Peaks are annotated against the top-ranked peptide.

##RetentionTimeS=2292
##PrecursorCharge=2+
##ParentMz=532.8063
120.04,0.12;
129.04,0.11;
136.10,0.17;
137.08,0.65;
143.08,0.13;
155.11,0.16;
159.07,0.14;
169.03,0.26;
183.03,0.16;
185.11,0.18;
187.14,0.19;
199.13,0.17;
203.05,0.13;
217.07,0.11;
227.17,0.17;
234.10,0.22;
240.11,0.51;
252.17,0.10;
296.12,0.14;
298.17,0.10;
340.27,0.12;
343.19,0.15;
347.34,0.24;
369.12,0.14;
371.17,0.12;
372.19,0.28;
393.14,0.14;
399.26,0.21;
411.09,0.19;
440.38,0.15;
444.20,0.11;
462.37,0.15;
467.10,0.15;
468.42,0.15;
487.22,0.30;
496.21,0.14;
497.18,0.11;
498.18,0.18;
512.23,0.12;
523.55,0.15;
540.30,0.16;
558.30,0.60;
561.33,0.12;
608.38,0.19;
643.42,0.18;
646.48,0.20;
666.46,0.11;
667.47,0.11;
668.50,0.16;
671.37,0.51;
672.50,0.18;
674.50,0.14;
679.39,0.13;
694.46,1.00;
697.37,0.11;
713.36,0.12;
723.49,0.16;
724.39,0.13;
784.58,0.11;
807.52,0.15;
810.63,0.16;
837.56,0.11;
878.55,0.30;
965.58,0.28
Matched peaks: y1 (155.11) | y3 (399.26) | y4 (498.18) | y6 (694.46) | y7 (807.52) | y8 (878.55) | y9 (965.58) | b2 (187.14) | b4 (371.17) | b5 (468.42) | b7 (666.46) | y1-18 (137.08) | b3-18 (240.11) | a2 (159.07) | a4 (343.19)
Peptide candidates:
#1 VSALPVVDEK(+8.01) (0.99)
Precursor error: -2.3 ppm
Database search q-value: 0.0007
Observed mass: 1063.598 Da

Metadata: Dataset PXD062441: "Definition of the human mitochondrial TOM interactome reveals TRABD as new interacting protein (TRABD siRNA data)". Sample species: Homo sapiens. Conditions of this sample: strain: HEK293 Flp-In T-REx; material: whole cell lysate; medium: SILAC DMEM high glucose with 10% dialyzed FBS; time: 72 h after siRNA transfection; silac mix: TRABD siRNA versus non-targeting siRNA. The peptides result from digestion with trypsin. Instrument used: Orbitrap Ascend. Fragmentation used: HCD. Fragment tolerance: 0.5 m/z.